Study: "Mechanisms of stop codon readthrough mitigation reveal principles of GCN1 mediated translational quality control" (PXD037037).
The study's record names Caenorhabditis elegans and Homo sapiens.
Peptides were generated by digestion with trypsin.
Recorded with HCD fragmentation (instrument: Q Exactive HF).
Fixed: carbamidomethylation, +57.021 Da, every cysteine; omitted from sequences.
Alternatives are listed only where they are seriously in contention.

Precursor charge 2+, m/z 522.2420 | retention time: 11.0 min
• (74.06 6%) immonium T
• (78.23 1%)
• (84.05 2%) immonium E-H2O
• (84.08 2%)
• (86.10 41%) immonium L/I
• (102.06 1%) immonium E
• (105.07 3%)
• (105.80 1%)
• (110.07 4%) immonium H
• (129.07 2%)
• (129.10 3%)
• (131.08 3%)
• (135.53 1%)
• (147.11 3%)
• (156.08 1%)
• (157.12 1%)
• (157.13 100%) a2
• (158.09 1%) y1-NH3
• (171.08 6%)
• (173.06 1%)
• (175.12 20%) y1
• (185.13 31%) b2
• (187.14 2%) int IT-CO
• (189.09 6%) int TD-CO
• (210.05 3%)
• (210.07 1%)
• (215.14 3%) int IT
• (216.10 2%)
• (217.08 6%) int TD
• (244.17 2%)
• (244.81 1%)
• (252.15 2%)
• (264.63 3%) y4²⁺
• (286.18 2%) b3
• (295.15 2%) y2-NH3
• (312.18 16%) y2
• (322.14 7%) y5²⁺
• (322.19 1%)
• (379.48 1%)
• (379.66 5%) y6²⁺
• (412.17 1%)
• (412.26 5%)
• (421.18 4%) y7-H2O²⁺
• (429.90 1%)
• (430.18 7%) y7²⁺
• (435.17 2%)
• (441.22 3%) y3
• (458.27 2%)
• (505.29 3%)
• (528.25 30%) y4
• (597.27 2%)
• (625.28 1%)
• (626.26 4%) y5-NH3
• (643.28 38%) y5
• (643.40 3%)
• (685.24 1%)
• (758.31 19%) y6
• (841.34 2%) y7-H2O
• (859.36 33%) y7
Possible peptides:
1. AITDN[Deamidated]SEHR (confident)
Modifications: deamidation on N5; Calculated monoisotopic mass: 1042.4680 Da; Mass error: +1.4 ppm; Matched intensity: 86%; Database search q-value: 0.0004; From protein: Small ribosomal subunit protein uS10 (rps-20, Q8WQA8); Organism: Caenorhabditis elegans; Observed mass: 1042.469 Da